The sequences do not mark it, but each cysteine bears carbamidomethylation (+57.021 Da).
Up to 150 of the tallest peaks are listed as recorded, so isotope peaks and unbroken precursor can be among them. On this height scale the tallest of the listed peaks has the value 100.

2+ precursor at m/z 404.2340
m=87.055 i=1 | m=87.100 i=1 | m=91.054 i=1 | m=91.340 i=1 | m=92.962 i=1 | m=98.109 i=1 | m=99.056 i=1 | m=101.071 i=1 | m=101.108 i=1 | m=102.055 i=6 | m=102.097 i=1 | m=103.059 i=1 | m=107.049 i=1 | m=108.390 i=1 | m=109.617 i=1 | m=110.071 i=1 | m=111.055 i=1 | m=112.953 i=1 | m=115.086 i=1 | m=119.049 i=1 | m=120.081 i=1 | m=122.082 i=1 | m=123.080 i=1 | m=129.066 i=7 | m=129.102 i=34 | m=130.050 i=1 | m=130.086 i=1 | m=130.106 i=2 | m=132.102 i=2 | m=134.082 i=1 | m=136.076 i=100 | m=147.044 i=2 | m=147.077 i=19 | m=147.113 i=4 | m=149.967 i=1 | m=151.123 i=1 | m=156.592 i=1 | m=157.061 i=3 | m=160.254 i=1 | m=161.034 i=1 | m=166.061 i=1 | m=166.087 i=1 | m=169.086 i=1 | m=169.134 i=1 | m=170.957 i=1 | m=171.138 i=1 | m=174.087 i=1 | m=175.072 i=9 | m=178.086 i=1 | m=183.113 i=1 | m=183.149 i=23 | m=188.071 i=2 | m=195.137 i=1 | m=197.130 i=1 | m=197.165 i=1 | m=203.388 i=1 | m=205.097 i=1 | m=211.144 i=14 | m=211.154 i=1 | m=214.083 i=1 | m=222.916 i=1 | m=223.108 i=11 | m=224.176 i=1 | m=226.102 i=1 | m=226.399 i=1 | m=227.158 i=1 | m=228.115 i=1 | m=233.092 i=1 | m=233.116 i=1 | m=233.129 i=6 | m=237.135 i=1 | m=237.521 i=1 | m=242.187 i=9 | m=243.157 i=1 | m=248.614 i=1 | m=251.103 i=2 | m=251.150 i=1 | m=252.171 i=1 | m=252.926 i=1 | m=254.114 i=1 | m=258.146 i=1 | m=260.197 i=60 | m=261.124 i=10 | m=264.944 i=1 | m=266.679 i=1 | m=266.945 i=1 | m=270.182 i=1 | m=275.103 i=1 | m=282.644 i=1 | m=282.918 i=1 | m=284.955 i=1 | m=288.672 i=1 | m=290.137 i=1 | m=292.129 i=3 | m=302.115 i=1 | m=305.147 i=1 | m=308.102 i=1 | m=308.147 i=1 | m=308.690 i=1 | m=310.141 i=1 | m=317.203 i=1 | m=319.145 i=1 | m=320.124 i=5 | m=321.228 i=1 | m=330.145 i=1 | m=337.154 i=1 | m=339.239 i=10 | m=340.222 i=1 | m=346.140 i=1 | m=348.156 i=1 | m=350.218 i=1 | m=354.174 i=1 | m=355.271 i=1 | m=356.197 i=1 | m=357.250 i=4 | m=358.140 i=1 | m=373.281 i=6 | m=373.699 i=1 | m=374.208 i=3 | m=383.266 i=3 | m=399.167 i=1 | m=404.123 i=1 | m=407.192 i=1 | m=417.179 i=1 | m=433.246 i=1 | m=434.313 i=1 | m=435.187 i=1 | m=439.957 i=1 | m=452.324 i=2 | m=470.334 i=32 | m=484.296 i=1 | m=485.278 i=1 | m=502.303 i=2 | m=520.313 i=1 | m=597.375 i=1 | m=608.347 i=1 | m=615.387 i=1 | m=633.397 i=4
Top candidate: SSYPIKL (prob. 0.99)
Mods: none; Theoretical neutral mass: 806.4538 Da; Precursor mass error: -0.4 ppm; Share of listed intensity explained: 76%; Taxon: Caenorhabditis elegans; Precursor neutral mass: 806.453 Da; Residues the ladder does not order: none
What each peak is: immonium K at 101.108, y(1) at 132.102, immonium Y at 136.076, a(2) at 147.077, b(2)-H2O at 157.061, b(2) at 175.072, int. PI-CO at 183.149, int. PI at 211.144, int. SY-CO at 223.108, y(4)-NH3²⁺ at 227.158, int. SY-H2O at 233.092, int. YP-CO at 233.129, y(2)-H2O at 242.187, int. SY at 251.103, y(2) at 260.197, int. YP at 261.124, y(5)-NH3²⁺ at 308.690, a(3) at 310.141, y(5)²⁺ at 317.203, b(3)-H2O at 320.124, int. SYP-H2O at 330.145, int. PIK at 339.239, int. SYP at 348.156, y(3)-H2O at 355.271, y(3) at 373.281, int. YPI at 374.208, a(4) at 407.192, b(4)-H2O at 417.179, b(4) at 435.187, y(4)-H2O at 452.324, y(4) at 470.334, int. YPIK at 502.303, y(5) at 633.397

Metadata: The biological material was derived from Caenorhabditis elegans. Protease for the digest: chymotrypsin.